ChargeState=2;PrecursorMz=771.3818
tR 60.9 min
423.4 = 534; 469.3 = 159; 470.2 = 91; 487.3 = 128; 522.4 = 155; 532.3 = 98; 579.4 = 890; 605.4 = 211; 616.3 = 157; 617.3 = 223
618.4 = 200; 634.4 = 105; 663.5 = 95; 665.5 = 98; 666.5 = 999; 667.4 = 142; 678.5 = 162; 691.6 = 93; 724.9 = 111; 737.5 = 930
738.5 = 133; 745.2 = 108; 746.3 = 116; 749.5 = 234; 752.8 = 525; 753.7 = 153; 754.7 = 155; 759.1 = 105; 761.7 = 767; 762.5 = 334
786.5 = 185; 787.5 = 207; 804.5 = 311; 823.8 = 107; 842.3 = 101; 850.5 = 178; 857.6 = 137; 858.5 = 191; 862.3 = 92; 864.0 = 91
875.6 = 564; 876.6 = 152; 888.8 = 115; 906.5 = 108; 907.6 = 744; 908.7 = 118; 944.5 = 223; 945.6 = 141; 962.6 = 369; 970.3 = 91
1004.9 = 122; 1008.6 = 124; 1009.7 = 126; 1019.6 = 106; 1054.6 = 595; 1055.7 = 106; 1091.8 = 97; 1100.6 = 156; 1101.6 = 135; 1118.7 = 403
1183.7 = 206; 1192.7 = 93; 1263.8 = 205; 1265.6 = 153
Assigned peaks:
423.4	y3+
522.4	y4+
579.4	y5+
666.5	y6+
737.5	y7+
850.5	y8+
907.6	y9+
1054.6	y10+
1183.7	y11+
678.5	y13++
487.3	b5+
634.4	b6+
804.5	b8+
875.6	b9+
962.6	b10+
1019.6	b11+
1118.7	b12+
1265.6	b13+
469.3	b5-H2O+
616.3	b6-H2O+
617.3	b6-NH3+
786.5	b8-H2O+
787.5	b8-NH3+
857.6	b9-H2O+
858.5	b9-NH3+
944.5	b10-H2O+
1100.6	b12-H2O+
761.7	prec-H2O++
667.4	y6+ M+1
738.5	y7+ M+1
876.6	b9+ M+1
908.7	y9+ M+1
1055.7	y10+ M+1
Candidates:
- ANATEFGLASGVFTR via the M+1 peak 0.90
Modified residues: none
Theoretical neutral mass: 1539.7682 Da
Matched intensity: 70%
Protein match: Cytosolic 10-formyltetrahydrofolate dehydrogenase (Aldh1l1, Q8R0Y6)
Protein positions: 827-841
Observed mass: 1540.749 Da (M+1 peak)

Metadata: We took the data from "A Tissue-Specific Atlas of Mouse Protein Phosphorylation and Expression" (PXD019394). Source species: Mus musculus. Tissue protein extracts separated by SDS-PAGE (65 µg), gel slices digested in-gel with trypsin; phosphopeptides enriched by SCX fractionation and IMAC; LC-MS/MS on LTQ-Velos-Orbitrap. Digestion enzyme: trypsin. Fragmentation mode: CID. Fragment m/z values are accurate only to about 0.5.